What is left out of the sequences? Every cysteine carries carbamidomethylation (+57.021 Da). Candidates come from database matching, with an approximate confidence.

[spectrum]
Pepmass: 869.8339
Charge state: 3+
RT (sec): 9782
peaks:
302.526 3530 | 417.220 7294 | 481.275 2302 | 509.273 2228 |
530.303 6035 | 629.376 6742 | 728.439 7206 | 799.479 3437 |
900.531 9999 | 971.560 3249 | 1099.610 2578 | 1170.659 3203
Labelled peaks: 417.220 [y4+]; 509.273 [b6-NH3+]; 530.303 [y5+]; 629.376 [y6+]; 728.439 [y7+]; 799.479 [y8+]; 900.531 [y9+]; 971.560 [y10+]; 1099.610 [y11+]; 1170.659 [y12+]
Candidate: GLANGILTADLALTLAQATAVVLGQGR
Est. probability: 90%
Formula: C114H199N33O36
Calculated mass: 2606.4755 Da
Share of listed intensity explained: 90%
Backbone bonds with an ion: 9 of 26
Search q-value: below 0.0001
Protein: Phosphoglucosamine mutase (glmM, A0ACD4B8E3)
Neutral mass: 2606.480 Da
Residues the ladder does not order: G1-L15, G24-R27

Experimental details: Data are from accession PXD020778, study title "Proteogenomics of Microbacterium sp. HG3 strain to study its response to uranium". Species of origin: Microbacterium sp. The sample: strain: HG3. Cleaved with trypsin. Tandem mass spectra were obtained on Q Exactive HF.